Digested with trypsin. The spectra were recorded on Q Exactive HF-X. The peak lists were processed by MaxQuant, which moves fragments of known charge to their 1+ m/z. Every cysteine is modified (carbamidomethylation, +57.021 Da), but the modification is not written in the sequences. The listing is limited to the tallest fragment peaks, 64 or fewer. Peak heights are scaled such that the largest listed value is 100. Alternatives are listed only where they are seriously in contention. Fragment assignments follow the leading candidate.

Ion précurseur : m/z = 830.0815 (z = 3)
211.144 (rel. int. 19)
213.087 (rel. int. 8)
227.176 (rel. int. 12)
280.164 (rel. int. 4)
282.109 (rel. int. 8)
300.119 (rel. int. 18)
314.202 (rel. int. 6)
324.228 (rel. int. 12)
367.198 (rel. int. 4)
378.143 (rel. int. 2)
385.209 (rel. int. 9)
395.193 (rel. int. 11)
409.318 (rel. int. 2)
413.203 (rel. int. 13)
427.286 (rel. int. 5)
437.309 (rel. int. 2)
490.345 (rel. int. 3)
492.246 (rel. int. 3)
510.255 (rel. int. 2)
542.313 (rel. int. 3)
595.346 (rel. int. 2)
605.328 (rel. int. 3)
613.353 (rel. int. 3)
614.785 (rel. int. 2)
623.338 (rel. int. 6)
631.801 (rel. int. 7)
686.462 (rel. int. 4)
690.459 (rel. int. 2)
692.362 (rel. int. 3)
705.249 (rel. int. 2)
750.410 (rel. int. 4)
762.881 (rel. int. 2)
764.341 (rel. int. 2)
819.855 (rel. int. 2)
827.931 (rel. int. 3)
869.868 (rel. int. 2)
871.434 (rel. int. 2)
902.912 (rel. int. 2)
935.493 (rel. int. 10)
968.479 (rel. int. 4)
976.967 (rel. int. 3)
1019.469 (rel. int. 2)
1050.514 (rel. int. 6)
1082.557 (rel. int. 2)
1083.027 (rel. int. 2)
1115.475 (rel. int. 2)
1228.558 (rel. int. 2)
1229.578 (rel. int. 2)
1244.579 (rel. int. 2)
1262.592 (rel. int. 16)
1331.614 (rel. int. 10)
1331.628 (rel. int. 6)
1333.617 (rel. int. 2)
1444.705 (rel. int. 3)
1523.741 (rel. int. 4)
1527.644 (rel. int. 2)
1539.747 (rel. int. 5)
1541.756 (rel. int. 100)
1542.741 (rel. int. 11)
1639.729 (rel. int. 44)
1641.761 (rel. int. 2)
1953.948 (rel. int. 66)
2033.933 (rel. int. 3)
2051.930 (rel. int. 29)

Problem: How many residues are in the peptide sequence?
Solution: Peptide length = 22 residues.

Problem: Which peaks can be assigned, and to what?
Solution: 211.144 = internal LP, 213.087 = internal PD, 227.176 = b2, 282.109 = internal PDS-H2O, 300.119 = internal PDS, 314.202 = y2, 324.228 = b3, 367.198 = y6-NH3++, 378.143 = internal PIS(+79.97), 409.318 = a4, 413.203 = internal IPDS, 427.286 = y3, 437.309 = b4, 510.255 = internal PIPDS, 542.313 = y4, 595.346 = y5-H2O, 613.353 = y5, 623.338 = internal PIPDSL, 631.801 = y11++, 705.249 = internal PIS(+79.97)PDD, 750.410 = y6, 827.931 = y15-H3PO4++, 871.434 = y16-H3PO4++, 935.493 = y8, 1050.514 = y9, 1082.557 = y20-H3PO4++, 1244.579 = y11-H2O, 1262.592 = y11, 1331.614 = y12-H3PO4, 1444.705 = y13-H3PO4, 1541.756 = y14-H3PO4, 1639.729 = y14, 1953.948 = y18-H3PO4, 2033.933 = y18-H2O, 2051.930 = y18

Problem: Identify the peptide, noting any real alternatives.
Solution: LLPIPDSLPIS(+79.97)PDDGQHADIYK(+4.03)
Match probability: 99%

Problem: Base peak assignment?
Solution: m/z: 1541.756 | Ion: y14-H3PO4 | Description: the last 14 residues (PISPDDGQHADIYK), charge 1+ after loss of phosphoric acid

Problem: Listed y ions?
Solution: y2, y3, y4, y5, y6, y8, y9, y11, y14 and y18.

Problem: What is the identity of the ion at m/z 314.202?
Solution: It is y2 at m/z 314.202: the last 2 residues (YK), charge 1+.